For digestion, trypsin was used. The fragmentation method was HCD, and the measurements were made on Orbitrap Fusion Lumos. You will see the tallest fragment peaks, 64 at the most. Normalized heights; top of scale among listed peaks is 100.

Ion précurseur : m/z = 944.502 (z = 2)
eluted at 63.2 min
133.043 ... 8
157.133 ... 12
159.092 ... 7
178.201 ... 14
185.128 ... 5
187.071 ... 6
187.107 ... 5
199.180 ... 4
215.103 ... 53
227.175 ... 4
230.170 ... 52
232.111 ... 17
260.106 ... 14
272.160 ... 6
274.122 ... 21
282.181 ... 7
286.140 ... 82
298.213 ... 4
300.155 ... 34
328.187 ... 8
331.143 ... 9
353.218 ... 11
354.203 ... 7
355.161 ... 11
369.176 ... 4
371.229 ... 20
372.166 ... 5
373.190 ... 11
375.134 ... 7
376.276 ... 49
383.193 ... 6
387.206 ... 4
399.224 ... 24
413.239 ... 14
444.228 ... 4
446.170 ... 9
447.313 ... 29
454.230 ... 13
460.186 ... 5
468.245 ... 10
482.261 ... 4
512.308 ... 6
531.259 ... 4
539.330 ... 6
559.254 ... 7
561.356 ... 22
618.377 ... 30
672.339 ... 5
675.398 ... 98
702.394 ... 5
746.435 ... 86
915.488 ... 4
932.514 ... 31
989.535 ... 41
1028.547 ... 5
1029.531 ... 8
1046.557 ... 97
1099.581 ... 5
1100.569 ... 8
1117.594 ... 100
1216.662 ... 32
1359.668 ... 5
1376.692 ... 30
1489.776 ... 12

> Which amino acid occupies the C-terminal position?
K, lysine.

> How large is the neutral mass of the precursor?
Subtract 1.00728 from the m/z and multiply the result by 2: 1886.989 Da.

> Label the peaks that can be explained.
1117.594 -> y10; 675.398 -> y5; 1046.557 -> y9; 746.435 -> y6; 286.140 -> b3; 215.103 -> b2; 230.170 -> whole tag; 376.276 -> y1; 989.535 -> y8; 300.155 -> DAI internal; 1216.662 -> y11; 932.514 -> y7; 618.377 -> y4; 1376.692 -> y12; 447.313 -> y2; 399.224 -> b4; 561.356 -> y3; 274.122 -> LC(+57.02) internal; 371.229 -> a4; 232.111 -> C(+57.02)V-CO internal; 413.239 -> DAIL internal; 260.106 -> C(+57.02)V internal; 1489.776 -> y13; 157.133 -> AI-CO internal; 373.190 -> LC(+57.02)V internal; 331.143 -> C(+57.02)VA internal; 1029.531 -> y9-NH3; 1100.569 -> y10-NH3; 133.043 -> C(cam) immonium; 159.092 -> W immonium; 187.071 -> DA internal; 512.308 -> b5; 372.166 -> AGGW internal; 187.107 -> a2; 185.128 -> AI internal; 1359.668 -> y12-NH3; 672.339 -> b6; 387.206 -> ILC(+57.02) internal; 227.175 -> IL internal; 298.213 -> AIL internal; 444.228 -> LC(+57.02)VA internal; 915.488 -> y7-NH3; 199.180 -> IL-CO internal

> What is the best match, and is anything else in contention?
VDAILC(+57.02)VAGGWAGGNAK(+229.16) [very strong]